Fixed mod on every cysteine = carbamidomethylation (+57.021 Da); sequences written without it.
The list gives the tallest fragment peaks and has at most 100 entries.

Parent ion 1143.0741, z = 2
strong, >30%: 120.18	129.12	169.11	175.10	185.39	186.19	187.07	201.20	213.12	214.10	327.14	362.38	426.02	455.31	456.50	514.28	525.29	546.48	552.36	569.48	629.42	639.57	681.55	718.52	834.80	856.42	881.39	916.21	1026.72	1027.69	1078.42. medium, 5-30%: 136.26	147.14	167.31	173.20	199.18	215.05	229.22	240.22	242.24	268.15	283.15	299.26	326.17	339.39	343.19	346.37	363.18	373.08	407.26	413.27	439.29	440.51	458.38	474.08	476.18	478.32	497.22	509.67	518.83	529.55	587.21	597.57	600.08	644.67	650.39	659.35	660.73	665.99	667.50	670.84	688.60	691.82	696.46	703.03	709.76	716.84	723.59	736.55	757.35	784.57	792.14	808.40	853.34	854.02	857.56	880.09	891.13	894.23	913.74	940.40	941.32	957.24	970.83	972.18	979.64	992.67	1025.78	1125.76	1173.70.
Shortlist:
#1 NVLQPMGWDAFGLPAEEAAIR: 90%
Chemical formula: C103H157N27O30S | Precursor error: +1.1 ppm | Bond coverage: 8 of 20 | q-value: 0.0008 | Protein: Leucine--tRNA ligase (leuS, P57519) | Location: 72-92 | Observed mass: 2284.134 Da | Stretches of unproven order: N1-V2, M6-A10, G12-L13, P14-I20
Annotated peaks:
214.10 → b2
856.42 → y8
186.19 → a2
916.21 → y17++
327.14 → b3
175.10 → y1
455.31 → b4
1026.72 → y10
514.28 → y10++
120.18 → F immonium
552.36 → b5
413.27 → y4-NH3
299.26 → a3
857.56 → y8 isotope
1173.70 → y11

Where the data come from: This sample is of Buchnera aphidicola str. APS (Acyrthosiphon pisum) origin. Buchnera cells isolated from pea aphids, lysed (lysozyme, EDTA, Triton, DNase), pH 10, 5000g spins, 30,000g pellet in TET buffer; SDS-PAGE bands excised; C18 nanoLC-MS/MS on Orbitrap Fusion, HCD; SEQUEST/Proteome Discoverer. The sample: strain: APS (symbiont of Acyrthosiphon pisum); material: Buchnera cells isolated from pea aphids; host: Acyrthosiphon pisum line LSR1, 4th instar. Digestion was done with trypsin. MS used: Orbitrap Fusion. Low-resolution MS/MS; allow 0.5 m/z on fragment masses.